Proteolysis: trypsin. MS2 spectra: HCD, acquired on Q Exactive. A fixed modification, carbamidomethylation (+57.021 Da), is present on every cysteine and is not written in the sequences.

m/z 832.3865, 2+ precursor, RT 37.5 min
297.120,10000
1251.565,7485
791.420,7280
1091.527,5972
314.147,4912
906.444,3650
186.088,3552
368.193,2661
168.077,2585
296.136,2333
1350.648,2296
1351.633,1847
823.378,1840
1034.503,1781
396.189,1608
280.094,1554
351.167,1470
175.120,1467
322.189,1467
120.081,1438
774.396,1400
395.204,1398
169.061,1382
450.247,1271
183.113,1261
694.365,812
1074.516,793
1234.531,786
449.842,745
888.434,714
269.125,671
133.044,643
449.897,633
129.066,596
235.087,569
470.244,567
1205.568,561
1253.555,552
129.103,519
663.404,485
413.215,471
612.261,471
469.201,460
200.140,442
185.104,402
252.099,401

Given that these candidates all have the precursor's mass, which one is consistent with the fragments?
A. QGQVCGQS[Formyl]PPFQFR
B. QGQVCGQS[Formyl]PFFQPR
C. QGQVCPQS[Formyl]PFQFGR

(A)

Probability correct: 90%
Ion assignments: 120.081 (imm(F)), 133.044 (imm(C(cam))), 168.077 (b2-H2O), 169.061 (b2-NH3), 175.120 (y1), 186.088 (b2), 296.136 (b3-H2O), 297.120 (b3-NH3), 314.147 (b3), 322.189 (y2), 395.204 (b4-H2O), 396.189 (b4-NH3), 413.215 (b4), 450.247 (y3), 470.244 (internal PPFQ), 612.261 (b6-H2O), 694.365 (y5), 774.396 (y6-NH3), 791.420 (y6), 823.378 (p-H2O++), 888.434 (y7-H2O), 906.444 (y7), 1034.503 (y8), 1074.516 (y9-NH3), 1091.527 (y9), 1234.531 (y10-NH3), 1251.565 (y10), 1350.648 (y11)